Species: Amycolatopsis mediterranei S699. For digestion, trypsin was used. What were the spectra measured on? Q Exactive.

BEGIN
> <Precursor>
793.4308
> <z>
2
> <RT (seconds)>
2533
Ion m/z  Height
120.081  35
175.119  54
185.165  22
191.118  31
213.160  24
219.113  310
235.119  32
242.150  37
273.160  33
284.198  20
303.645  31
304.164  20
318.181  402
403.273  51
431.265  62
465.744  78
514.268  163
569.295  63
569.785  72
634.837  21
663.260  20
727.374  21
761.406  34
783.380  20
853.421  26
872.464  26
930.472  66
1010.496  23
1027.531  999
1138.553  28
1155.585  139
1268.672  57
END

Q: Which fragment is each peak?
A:
y1: 175.119
y2: 304.164
y7: 930.472
y7++: 465.744
y8: 1027.531
y8++: 514.268
y9: 1155.585
y10: 1268.672
y10++: 634.837
b2: 219.113
b3: 318.181
b4: 431.265
y8-NH3: 1010.496
y9-NH3: 1138.553
y9-H2O++: 569.295
y9-NH3++: 569.785
a2: 191.118
a4: 403.273
internal VL-CO: 185.165
internal VL: 213.160
internal PH: 235.119
internal LQ: 242.150
internal AVL: 284.198
imm F: 120.081

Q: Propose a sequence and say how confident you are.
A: FAVLQPHYNLVER, probability 0.99

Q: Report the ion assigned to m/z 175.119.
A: m/z 175.119 is labelled y1, which refers to the last residue (R), charge 1+.